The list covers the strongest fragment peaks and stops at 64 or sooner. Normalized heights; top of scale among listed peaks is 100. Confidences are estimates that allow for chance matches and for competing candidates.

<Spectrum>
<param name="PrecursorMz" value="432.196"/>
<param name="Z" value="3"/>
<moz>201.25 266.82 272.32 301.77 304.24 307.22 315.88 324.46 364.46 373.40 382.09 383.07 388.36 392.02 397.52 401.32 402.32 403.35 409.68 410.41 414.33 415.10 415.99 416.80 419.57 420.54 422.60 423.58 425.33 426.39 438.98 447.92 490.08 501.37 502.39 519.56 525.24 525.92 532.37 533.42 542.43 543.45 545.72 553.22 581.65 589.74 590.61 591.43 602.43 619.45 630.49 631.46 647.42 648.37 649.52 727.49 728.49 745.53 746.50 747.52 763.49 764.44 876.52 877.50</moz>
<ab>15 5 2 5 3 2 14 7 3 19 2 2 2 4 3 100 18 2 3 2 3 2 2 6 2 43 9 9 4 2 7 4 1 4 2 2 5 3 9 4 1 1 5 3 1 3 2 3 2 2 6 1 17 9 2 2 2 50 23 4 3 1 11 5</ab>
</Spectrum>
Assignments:
m/z 304.24: y2+
m/z 401.32: y3+
m/z 201.25: y3++
m/z 532.37: y4+
m/z 647.42: y5+
m/z 763.49: b6+
m/z 447.92: b7++
m/z 501.37: b4-H2O+
m/z 745.53: b6-H2O+
m/z 373.40: b6-H2O++
m/z 876.52: b7-H2O+
m/z 315.88: b5-H2O++ or y5-NH3++
m/z 402.32: y3+ 13C
m/z 502.39: b4-H2O+ 13C
m/z 533.42: y4+ 13C
m/z 746.50: b6-H2O+ 13C
m/z 764.44: b6+ 13C
m/z 877.50: b7-H2O+ 13C
ID: EKNFEDMPER [99%]
Modified residues: none
Monoisotopic mass: 1293.5660 Da
Explained intensity: 61%
Backbone bonds with an ion: 4 of 9
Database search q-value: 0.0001
Neutral mass: 1293.566 Da
Stretches of unproven order: E1-E5, E9-R10

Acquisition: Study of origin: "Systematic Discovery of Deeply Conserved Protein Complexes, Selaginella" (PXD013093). Sample source (organism): Selaginella moellendorffii. Experimental condition: run type: fraction series; material: green tissue; extract: native protein extract, size exclusion chromatography; fraction: SEC fraction 26. Digestion was done with trypsin. Data acquired on Orbitrap Fusion Lumos. Fragment masses are of low resolution, good to about 0.5 m/z.